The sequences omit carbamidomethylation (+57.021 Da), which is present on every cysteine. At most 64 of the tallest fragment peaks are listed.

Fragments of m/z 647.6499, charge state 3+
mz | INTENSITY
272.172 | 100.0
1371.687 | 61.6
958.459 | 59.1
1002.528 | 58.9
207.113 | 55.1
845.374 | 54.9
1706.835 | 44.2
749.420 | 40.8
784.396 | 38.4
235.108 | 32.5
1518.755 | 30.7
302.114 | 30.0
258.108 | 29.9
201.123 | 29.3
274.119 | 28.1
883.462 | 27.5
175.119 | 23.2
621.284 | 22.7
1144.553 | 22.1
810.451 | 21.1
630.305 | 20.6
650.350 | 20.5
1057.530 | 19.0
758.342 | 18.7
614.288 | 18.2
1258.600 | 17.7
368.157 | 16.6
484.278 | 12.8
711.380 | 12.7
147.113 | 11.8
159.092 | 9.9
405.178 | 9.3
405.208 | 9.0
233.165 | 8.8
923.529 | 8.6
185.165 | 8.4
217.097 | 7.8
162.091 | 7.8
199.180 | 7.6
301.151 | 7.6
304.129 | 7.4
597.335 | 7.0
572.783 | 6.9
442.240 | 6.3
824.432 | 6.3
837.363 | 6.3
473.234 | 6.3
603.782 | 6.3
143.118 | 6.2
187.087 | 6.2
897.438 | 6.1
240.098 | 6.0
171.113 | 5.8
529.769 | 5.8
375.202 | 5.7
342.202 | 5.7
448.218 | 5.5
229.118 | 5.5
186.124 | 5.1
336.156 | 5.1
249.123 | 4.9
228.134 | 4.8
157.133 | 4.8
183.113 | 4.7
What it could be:
1. FSSTFINSVISHTDTER: 0.99
Calculated monoisotopic mass: 1939.9276 Da
Precursor mass error: +0.2 ppm
Matched intensity: 47%
Backbone bonds with an ion: 13 of 16
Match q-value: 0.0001
Taxon: Mus musculus
Measured neutral mass: 1939.928 Da
Residues whose order the peaks leave open: S3-T4, T13-D14, T15-E16
Marked peaks: 175.119 = y1 | 405.208 = y3 | 621.284 = y5 | 758.342 = y6 | 845.374 = y7 | 958.459 = y8 | 1057.530 = y9 | 1144.553 = y10 | 572.783 = y10²⁺ | 1258.600 = y11 | 1371.687 = y12 | 1518.755 = y13 | 1706.835 = y15 | 897.438 = y16²⁺ | 235.108 = b2 | 217.097 = b2-H2O | 304.129 = b3-H2O | 405.178 = b4-H2O | 207.113 = a2 | 183.113 = internal-IS-H2O | 201.123 = internal-IS | 228.134 = internal-IN | 249.123 = internal-TF | 301.151 = internal-NSV | 336.156 = internal-STF | 375.202 = internal-FIN

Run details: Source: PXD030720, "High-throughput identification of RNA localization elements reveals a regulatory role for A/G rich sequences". Taxon: Mus musculus. Experimental condition: material: RNA pull-down eluate from differentiated neuronal cell lysate; extract: desthiobiotinylated RNA affinity purification. Proteolysis was carried out with trypsin. For these measurements the instrument was Q Exactive HF. Note that fragments of known charge are reported as if singly charged.